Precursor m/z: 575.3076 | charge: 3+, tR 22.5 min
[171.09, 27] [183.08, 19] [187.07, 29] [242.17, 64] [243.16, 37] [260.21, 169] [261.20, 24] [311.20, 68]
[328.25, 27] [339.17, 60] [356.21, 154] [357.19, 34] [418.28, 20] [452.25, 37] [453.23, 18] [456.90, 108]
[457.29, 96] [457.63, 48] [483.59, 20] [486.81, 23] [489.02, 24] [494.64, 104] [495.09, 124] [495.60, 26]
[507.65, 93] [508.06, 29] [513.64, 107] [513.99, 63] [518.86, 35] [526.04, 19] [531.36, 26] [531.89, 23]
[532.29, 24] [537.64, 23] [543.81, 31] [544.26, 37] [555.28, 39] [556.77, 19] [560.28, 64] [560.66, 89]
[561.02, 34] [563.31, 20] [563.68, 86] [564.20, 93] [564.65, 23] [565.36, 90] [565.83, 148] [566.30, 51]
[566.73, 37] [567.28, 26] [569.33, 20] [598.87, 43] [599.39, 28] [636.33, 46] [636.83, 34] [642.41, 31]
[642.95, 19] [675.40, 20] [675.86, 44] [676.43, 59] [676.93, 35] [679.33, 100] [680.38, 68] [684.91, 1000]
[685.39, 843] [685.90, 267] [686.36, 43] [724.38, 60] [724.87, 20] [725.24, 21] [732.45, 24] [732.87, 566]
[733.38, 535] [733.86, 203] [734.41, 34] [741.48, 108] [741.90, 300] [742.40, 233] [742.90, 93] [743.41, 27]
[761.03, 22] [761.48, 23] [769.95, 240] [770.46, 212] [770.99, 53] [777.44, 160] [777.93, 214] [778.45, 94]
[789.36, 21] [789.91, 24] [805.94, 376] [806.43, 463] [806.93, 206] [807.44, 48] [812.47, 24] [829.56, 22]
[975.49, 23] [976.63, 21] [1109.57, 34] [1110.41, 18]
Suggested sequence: IGANPNANGGVIRDDLK - 0.99
Modifications: none
Theoretical neutral mass: 1722.9013 Da
Precursor mass error: -0.2 ppm
From protein: Fructose-6-phosphate phosphoketolase (Blon_1722, B7GSW8)
Protein's organism: Bifidobacterium longum
Observed mass: 1722.901 Da
Fragment ions: 171.09 (b2), 260.21 (y2), 356.21 (b4), 457.29 (y13+++), 486.81 (y9++), 495.09 (y14+++), 543.81 (y10++), 636.33 (y12++), 684.91 (y13++), 732.87 (b15++), 741.48 (y6-H2O), 741.90 (y14++), 777.44 (y15++), 805.94 (y16++)

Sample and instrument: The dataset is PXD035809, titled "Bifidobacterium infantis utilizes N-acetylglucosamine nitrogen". Organisms in this study: Bifidobacterium longum subsp. infantis and Bifidobacterium longum subsp. infantis ATCC 15697 = JCM 1222 = DSM 20088. The sample: strain: ATCC 15697 (UMA 272); material: cells; medium: modified MRS with L-cysteine 0.03% only; time: mid-exponential phase. The peptides result from digestion with trypsin. Mass spectrometer used: Orbitrap Fusion. MS2 resolution: low (0.5 m/z tolerance).